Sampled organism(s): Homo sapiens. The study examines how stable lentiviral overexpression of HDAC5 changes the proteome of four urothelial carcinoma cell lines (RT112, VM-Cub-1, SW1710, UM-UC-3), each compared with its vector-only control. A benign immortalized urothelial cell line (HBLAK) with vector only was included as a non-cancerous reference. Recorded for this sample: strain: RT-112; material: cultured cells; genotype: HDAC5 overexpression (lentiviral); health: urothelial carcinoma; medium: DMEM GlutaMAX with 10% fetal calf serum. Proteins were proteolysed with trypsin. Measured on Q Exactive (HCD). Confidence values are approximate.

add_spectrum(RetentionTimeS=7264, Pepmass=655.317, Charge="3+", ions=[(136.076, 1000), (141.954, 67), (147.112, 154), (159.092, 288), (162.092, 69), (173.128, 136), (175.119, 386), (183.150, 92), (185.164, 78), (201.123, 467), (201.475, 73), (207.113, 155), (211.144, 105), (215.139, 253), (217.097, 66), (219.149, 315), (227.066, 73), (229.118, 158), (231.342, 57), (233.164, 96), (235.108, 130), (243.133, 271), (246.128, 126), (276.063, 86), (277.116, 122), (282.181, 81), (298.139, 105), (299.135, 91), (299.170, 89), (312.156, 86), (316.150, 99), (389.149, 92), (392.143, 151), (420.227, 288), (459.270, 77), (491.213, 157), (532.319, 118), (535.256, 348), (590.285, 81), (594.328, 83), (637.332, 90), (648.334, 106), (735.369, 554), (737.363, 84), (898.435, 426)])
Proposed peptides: {"VFEDVLESFYSIDC(cam)IK": 0.98}
Chemical formula: C90H134N18O29S
Cleavages seen: 8 of 15
Protein: PAX3- and PAX7-binding protein 1 (PAXBP1, Q9Y5B6)
Location: 584-599
Species: Homo sapiens
Order not fixed by the main ion series: V1-D4, L6-F9, C14-I15
Peak identities:
136.076,imm(Y)
147.112,y1
173.128,internal-SI-CO
201.123,internal-SI
207.113,internal-SF-CO
215.139,internal-LE-CO
217.097,internal-SF-H2O
219.149,a2
229.118,internal-ID
235.108,internal-SF
243.133,internal-LE
276.063,internal-DC(cam)
277.116,internal-FE
298.139,internal-SID-H2O
316.150,internal-SID
389.149,internal-IDC(cam)
392.143,internal-FED
420.227,y3
491.213,b4
535.256,y4
590.285,b5
648.334,y5
735.369,y6
737.363,y12++
898.435,y7